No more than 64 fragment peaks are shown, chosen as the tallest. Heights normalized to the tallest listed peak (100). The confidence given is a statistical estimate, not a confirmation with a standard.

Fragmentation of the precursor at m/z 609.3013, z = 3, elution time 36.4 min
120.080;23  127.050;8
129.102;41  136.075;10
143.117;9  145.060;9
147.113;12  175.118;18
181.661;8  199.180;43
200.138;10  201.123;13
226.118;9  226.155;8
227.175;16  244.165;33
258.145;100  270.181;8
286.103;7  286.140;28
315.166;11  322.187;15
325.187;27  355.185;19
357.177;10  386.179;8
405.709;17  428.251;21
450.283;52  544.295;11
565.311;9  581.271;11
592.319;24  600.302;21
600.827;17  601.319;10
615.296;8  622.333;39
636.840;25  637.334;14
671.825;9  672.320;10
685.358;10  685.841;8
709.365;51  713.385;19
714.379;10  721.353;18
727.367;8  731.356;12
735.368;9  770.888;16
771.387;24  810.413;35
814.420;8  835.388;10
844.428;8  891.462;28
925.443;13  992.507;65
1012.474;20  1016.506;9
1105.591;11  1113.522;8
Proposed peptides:
  [Carbamidomethyl]-DLAKDITSDTSGDFRK [45%]
  D[Carbamidomethyl]LAKDITSDTSGDFRK [25%]
These differ only in where the modification sits.
Observed mass: 1824.882 Da
What each peak is under the best match:
m/z 258.145: a2
m/z 450.283: y3
m/z 709.365: y6
m/z 129.102: y1-H2O
m/z 622.333: y5
m/z 810.413: y7
m/z 286.140: b2
m/z 771.387: y14^2 13C
m/z 120.080: Imm-F
m/z 600.302: b5
m/z 428.251: internal-LAKD
m/z 1012.474: y9
m/z 713.385: b6
m/z 355.185: y6^2
m/z 405.709: y7^2
m/z 770.888: y14^2
m/z 925.443: y8
m/z 147.113: y1
m/z 315.166: internal-AKD
m/z 357.177: b3
m/z 200.138: internal-AK
m/z 735.368: y13^2
m/z 145.060: a1
m/z 1016.506: b9
m/z 565.311: y4
m/z 1113.522: y10

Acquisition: The sample was taken from Mus musculus. Sample conditions: material: keratinocytes; genotype: Cre-inducible TurboID-MAP3K1 transgenic. The enzyme used for digestion was trypsin. Fragmentation by HCD; spectra measured on Orbitrap Eclipse.